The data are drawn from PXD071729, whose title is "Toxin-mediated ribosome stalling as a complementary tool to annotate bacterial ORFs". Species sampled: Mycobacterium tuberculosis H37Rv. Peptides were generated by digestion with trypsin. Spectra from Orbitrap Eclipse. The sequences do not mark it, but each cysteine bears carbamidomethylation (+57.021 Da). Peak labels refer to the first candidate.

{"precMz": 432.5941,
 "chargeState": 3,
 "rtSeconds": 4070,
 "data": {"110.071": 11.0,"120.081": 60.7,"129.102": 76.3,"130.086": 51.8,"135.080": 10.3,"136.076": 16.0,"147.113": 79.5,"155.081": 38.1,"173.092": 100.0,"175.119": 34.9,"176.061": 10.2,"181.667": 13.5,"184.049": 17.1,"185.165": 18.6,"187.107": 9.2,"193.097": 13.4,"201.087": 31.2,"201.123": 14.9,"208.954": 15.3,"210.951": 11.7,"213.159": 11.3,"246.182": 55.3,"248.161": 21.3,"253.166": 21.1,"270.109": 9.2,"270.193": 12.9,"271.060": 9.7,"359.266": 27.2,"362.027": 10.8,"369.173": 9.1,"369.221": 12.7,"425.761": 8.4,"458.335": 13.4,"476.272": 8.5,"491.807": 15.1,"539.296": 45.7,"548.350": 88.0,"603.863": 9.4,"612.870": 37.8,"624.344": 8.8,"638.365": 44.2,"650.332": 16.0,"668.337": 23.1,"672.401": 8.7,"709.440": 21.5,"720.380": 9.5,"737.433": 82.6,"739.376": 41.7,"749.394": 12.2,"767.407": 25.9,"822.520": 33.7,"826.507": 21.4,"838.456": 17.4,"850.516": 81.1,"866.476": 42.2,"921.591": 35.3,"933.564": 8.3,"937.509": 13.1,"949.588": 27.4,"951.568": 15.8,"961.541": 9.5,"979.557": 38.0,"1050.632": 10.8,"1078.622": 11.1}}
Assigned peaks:
* 147.113 = y1 +K
* 246.182 = y2 +V
* 359.266 = y3 +L
* 458.335 = y4 +V
* 826.507 = y8
* 491.807 = y9 2+ +R
* 548.350 = y10 2+ +L
* 612.870 = y11 2+ +E
* 201.087 = b2 +AE
* 624.344 = b6
* 739.376 = b7 +D
* 937.509 = b9 +VV
* 129.102 = y1-H2O
* 130.086 = y1-NH3
* 603.863 = y11-H2O 2+
* 173.092 = a2
* 270.109 = internal PGD
Top hit: AELRPGDVVLVK
ID confidence: secure, 99%
PTMs: none; Calculated mass: 1294.7609 Da; Explained intensity: 39%; Backbone bonds with an ion: 10 of 11; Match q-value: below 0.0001; Protein match: UDP-N-acetylmuramoyl-tripeptide--D-alanyl-D-alanine ligase (murF, P9WJL1); Location: 474-485; Taxon: Mycobacterium tuberculosis; Precursor neutral mass: 1294.760 Da; Order not fixed by the main ion series: P5-G6